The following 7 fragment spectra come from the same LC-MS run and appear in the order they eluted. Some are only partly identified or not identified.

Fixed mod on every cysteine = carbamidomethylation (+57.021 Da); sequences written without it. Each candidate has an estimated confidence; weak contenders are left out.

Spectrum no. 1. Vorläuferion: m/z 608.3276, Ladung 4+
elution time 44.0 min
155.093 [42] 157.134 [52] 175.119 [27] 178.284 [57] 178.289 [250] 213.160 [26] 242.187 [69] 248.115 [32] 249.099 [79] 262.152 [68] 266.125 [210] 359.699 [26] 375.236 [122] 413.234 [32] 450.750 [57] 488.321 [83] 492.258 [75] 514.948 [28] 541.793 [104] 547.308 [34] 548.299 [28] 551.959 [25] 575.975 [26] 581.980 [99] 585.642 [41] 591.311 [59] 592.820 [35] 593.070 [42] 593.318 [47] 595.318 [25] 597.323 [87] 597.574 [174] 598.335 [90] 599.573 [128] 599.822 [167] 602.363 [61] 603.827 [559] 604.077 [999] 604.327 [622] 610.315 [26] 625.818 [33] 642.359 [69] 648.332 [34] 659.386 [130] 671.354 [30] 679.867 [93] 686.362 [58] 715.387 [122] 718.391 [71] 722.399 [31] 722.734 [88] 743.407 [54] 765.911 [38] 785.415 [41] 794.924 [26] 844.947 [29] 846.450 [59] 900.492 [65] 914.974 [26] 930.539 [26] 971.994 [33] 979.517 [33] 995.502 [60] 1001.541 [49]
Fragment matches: 175.119 -> y1; 262.152 -> y2; 375.236 -> y3; 488.321 -> y4; 602.363 -> y5; 659.386 -> y6; 900.492 -> y9; 450.750 -> y9++; 1001.541 -> y10; 722.399 -> y20+++; 266.125 -> b2; 718.391 -> b6; 359.699 -> b6++; 846.450 -> b7; 492.258 -> b8++; 541.793 -> b9++; 598.335 -> b10++; 679.867 -> b11++; 715.387 -> b12++; 765.911 -> b13++; 844.947 -> b15++; 591.311 -> b16+++; 914.974 -> b17++; 610.315 -> b17+++; 971.994 -> b18++; 648.332 -> b18+++; 642.359 -> y6-NH3; 413.234 -> y8-H2O++; 248.115 -> b2-H2O; 249.099 -> b2-NH3; 671.354 -> b11-NH3++; 785.415 -> b14-H2O++; 603.827 -> p-H2O++++; 604.077 -> p-NH3++++; 213.160 -> internal VL; 604.327 -> p-NH3++++ isotope
Likeliest peptide: HQPLLEQHVLYATGTT(-h2o)GNLISR (weak, 40%); or HQPLLEQHVLYATGT(-h2o)TGNLISR (weak, 40%)

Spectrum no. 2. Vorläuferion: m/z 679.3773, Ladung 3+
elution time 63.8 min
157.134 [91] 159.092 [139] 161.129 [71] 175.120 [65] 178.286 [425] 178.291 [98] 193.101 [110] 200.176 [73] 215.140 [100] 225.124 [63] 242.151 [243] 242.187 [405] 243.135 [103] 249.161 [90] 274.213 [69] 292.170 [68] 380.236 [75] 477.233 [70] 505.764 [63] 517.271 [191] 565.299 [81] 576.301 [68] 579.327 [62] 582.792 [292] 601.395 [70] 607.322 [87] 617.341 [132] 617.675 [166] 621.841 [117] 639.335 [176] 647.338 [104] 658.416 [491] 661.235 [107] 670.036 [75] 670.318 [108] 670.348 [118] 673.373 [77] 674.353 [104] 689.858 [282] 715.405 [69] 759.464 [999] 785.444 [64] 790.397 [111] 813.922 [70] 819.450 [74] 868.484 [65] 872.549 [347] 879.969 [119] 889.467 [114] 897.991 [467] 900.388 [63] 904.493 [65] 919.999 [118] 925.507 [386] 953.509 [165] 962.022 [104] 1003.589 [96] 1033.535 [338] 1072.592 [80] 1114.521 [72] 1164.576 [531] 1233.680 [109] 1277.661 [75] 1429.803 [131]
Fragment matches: no ion series assigned
Likeliest peptide: no confident match

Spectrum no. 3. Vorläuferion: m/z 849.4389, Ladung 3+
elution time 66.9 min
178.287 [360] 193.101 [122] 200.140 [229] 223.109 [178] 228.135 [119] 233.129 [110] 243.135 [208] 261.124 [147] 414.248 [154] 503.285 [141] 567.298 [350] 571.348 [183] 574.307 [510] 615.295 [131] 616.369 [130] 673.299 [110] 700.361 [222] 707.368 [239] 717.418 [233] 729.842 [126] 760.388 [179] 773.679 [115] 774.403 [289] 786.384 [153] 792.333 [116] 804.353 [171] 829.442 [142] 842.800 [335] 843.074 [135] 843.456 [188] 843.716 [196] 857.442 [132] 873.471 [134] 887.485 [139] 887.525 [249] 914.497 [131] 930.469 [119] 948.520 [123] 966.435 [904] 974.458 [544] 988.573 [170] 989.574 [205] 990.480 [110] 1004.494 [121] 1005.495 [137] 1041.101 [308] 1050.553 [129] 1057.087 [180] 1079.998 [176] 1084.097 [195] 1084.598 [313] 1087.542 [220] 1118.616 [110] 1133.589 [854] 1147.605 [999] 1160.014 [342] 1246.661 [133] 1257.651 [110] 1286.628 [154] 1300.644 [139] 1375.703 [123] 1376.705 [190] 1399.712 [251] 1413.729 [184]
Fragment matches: no ion series assigned
Likeliest peptide: not identified

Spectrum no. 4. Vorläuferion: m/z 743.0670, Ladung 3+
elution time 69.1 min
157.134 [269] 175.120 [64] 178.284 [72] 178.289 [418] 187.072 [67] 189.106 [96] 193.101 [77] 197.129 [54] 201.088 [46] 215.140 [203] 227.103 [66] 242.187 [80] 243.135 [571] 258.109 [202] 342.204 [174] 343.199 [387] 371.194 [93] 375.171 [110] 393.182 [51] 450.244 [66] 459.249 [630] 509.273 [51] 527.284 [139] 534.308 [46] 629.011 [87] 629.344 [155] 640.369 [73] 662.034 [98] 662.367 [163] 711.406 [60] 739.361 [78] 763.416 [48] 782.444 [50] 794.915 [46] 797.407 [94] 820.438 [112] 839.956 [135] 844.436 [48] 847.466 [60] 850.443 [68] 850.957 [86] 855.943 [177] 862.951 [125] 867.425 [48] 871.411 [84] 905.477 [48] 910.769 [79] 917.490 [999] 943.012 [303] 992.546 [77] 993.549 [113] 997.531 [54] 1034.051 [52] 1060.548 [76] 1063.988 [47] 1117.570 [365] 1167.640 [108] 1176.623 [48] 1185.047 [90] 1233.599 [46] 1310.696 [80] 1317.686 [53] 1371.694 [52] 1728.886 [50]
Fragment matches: 534.308 -> y4; 662.367 -> y5; 763.416 -> y6; 820.438 -> y7; 917.490 -> y8; 459.249 -> y8++; 1060.548 -> y9; 1117.570 -> y10; 1317.686 -> y12; 850.957 -> y16++; 187.072 -> b2; 258.109 -> b3; 371.194 -> b4; 527.284 -> b6; 640.369 -> b7; 711.406 -> b8; 782.444 -> b9; 997.531 -> b11; 1167.640 -> b13; 1310.696 -> b14; 450.244 -> y8-H2O++; 509.273 -> b6-H2O; 343.199 -> a4; 197.129 -> internal LT-H2O; 201.088 -> internal EA; 215.140 -> internal LT
Likeliest peptide: GEAIGVIAAQSIGE(me)PGTQLTMR(me) (strong, 90%)
PTMs: methylation on E14 and methylation on R22
Cleavages seen: 16 of 21
Order not shown by the fragments: G1-E2, G5-V6, L19-R22

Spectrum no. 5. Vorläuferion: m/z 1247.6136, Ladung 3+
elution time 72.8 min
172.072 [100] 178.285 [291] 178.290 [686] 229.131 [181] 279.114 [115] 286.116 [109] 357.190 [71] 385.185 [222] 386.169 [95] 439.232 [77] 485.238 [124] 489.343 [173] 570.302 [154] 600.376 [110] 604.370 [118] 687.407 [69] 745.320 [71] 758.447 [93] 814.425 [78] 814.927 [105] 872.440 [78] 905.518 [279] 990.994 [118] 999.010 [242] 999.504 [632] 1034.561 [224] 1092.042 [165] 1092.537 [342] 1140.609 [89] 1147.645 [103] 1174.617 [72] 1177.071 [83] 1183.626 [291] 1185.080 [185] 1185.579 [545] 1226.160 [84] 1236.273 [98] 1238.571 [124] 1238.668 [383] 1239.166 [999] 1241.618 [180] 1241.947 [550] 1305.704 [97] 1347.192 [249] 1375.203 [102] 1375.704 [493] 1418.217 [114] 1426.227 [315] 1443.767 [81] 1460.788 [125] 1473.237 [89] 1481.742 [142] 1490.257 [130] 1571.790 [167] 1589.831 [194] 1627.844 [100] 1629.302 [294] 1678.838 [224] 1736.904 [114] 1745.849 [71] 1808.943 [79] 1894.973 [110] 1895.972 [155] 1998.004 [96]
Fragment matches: 570.302 -> y5; 1305.704 -> y11; 1627.844 -> y14; 814.425 -> y14++; 1998.004 -> y18; 999.504 -> y18++; 1092.537 -> y20++; 1185.579 -> y21++; 1347.192 -> y24++; 1375.704 -> y25++; 1426.227 -> y26++; 1490.257 -> y27++; 1571.790 -> y28++; 1629.302 -> y29++; 1678.838 -> y30++; 172.072 -> b2; 286.116 -> b3; 385.185 -> b4; 990.994 -> y18-NH3++; 1177.071 -> y21-NH3++; 1481.742 -> y27-NH3++; 745.320 -> b7-NH3; 357.190 -> a4; 1241.618 -> p-H2O+++; 1241.947 -> p-NH3+++; 814.927 -> y14++ isotope
Likeliest peptide: NGNVVDYQTGPIIWGEPGTN(deam)GQHAFYQLIHQGTK (strong, 90%)
PTMs: deamidation on N20
Cleavages seen: 15 of 33
Order not shown by the fragments: N1-G2, P11-I13, G15-E16, P17-N20, G21-H23, A24-I29, H30-K34

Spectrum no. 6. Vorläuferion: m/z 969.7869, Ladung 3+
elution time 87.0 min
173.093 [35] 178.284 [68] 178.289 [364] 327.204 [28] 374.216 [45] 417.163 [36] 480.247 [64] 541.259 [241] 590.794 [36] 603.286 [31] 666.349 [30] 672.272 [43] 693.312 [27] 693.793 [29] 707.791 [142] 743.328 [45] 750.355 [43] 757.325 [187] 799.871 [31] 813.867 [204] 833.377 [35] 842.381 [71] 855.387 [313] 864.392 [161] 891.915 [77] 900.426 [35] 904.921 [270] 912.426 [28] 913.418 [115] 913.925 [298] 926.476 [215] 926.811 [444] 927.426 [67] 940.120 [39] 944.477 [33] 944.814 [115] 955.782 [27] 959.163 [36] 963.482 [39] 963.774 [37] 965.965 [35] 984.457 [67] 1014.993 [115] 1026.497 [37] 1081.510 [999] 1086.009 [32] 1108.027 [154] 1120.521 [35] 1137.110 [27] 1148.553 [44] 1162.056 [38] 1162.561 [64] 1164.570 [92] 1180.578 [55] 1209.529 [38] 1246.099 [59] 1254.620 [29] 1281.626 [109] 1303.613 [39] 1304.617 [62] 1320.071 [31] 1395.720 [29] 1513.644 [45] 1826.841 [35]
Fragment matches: 374.216 -> y3; 603.286 -> y5; 750.355 -> y6; 913.418 -> y7; 984.457 -> y8; 1081.510 -> y9; 541.259 -> y9++; 1180.578 -> y10; 590.794 -> y10++; 1281.626 -> y11; 1014.993 -> y18++; 1108.027 -> y20++; 1164.570 -> y21++; 1246.099 -> y22++; 1303.613 -> y23++; 912.426 -> y24+++; 173.093 -> b2; 417.163 -> b4; 693.312 -> b6; 1513.644 -> b14; 1826.841 -> b17; 1162.561 -> y10-H2O
Likeliest peptide: TAEDYLGEPVTEAVITVPAYFNDAQR, carrying a calcium ion in place of two protons (+37.947 Da) at an undetermined site (strong, 90%)

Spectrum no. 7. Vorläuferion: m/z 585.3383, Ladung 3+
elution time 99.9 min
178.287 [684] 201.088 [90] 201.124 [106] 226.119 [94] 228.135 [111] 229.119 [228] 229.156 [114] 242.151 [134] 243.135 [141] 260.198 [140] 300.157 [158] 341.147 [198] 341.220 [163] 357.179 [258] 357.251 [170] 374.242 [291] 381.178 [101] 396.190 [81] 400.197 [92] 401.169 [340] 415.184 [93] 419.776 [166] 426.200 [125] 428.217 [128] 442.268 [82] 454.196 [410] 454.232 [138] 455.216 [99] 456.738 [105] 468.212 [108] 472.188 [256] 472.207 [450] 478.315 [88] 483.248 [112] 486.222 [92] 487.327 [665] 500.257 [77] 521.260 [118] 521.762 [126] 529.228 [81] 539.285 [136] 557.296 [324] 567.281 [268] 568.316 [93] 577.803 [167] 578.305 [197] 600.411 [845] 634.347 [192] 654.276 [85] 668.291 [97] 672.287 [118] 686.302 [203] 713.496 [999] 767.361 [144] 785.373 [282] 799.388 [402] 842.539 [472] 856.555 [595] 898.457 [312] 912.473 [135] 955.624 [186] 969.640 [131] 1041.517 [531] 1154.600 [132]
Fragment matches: 260.198 -> y2; 374.242 -> y3; 487.327 -> y4; 600.411 -> y5; 713.496 -> y6; 357.251 -> y6++; 842.539 -> y7; 955.624 -> y8; 478.315 -> y8++; 201.088 -> b2; 300.157 -> b3; 428.217 -> b4; 686.302 -> b6; 799.388 -> b7; 912.473 -> b8; 1041.517 -> b9; 1154.600 -> b10; 668.291 -> b6-H2O; 201.124 -> internal DI-CO; 228.135 -> internal VQ; 229.119 -> internal DI; 243.135 -> internal LE; 341.220 -> internal LLN; 486.222 -> internal VQE(me)D
Likeliest peptide: E(me)GVQE(me)DILEILLNLK (weak, 50%); or E(me)GVQED(me)ILEILLNLK (very weak, 20%); or E(me)GVQEDILE(me)ILLNLK (very weak, 15%)

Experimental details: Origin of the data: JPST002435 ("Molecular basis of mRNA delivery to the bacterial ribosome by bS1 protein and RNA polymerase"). Species of origin: Escherichia coli. Sample conditions: fraction: peptide SEC fraction 7. The protease here was trypsin. MS2 spectra: HCD, acquired on Orbitrap Fusion Lumos.